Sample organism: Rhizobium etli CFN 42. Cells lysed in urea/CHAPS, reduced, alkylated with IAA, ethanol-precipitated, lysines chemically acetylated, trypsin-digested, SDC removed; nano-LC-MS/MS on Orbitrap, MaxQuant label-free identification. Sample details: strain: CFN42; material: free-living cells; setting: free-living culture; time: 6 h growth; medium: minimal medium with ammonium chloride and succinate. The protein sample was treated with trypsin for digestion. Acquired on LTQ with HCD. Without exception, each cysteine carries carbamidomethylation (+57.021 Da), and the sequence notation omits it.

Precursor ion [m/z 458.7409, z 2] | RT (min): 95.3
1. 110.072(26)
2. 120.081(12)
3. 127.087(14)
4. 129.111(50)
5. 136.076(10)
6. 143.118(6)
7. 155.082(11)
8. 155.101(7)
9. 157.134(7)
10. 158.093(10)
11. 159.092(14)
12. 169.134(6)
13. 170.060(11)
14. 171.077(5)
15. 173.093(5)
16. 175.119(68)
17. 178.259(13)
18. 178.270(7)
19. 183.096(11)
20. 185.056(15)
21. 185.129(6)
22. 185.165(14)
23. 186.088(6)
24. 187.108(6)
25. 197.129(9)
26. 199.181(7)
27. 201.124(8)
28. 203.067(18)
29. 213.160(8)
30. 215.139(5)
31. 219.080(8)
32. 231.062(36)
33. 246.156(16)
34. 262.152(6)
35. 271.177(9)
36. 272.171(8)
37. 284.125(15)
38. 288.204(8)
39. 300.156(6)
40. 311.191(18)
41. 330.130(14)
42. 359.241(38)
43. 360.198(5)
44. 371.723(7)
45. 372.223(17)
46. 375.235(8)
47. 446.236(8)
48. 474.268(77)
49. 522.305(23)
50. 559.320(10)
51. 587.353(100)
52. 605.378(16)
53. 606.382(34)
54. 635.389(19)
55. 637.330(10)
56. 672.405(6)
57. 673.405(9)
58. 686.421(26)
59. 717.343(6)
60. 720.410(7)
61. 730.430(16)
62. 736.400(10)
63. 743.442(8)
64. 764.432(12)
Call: DDVIDAIR
Conf.: secure, 99%
Mods: none | Formula: C38H65N11O15 | Calculated monoisotopic mass: 915.4662 Da | Matched intensity: 40% | Backbone bonds with an ion: 6 of 7 | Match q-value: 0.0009 | From protein: Chromosome partition protein Smc (smc, Q2KBH5) | Order not shown by the fragments: none
Labelled peaks:
1. 110.072(26) "?"
2. 120.081(12) "?"
3. 127.087(14) "?"
4. 129.111(50) "?"
5. 136.076(10) "?"
6. 143.118(6) "?"
7. 155.082(11) "?"
8. 155.101(7) "?"
9. 157.134(7) "?"
10. 158.093(10) "y1-NH3"
11. 159.092(14) "?"
12. 169.134(6) "?"
13. 170.060(11) "?"
14. 171.077(5) "?"
15. 173.093(5) "?"
16. 175.119(68) "y1"
17. 178.259(13) "?"
18. 178.270(7) "?"
19. 183.096(11) "?"
20. 185.056(15) "?"
21. 185.129(6) "?"
22. 185.165(14) "?"
23. 186.088(6) "?"
24. 187.108(6) "?"
25. 197.129(9) "?"
26. 199.181(7) "?"
27. 201.124(8) "?"
28. 203.067(18) "a2"
29. 213.160(8) "?"
30. 215.139(5) "?"
31. 219.080(8) "?"
32. 231.062(36) "b2"
33. 246.156(16) "?"
34. 262.152(6) "?"
35. 271.177(9) "y2-NH3"
36. 272.171(8) "?"
37. 284.125(15) "?"
38. 288.204(8) "y2"
39. 300.156(6) "IDA internal"
40. 311.191(18) "?"
41. 330.130(14) "b3"
42. 359.241(38) "y3"
43. 360.198(5) "?"
44. 371.723(7) "?"
45. 372.223(17) "?"
46. 375.235(8) "?"
47. 446.236(8) "?"
48. 474.268(77) "y4"
49. 522.305(23) "?"
50. 559.320(10) "?"
51. 587.353(100) "y5"
52. 605.378(16) "?"
53. 606.382(34) "?"
54. 635.389(19) "?"
55. 637.330(10) "?"
56. 672.405(6) "?"
57. 673.405(9) "?"
58. 686.421(26) "y6"
59. 717.343(6) "?"
60. 720.410(7) "?"
61. 730.430(16) "?"
62. 736.400(10) "?"
63. 743.442(8) "?"
64. 764.432(12) "?"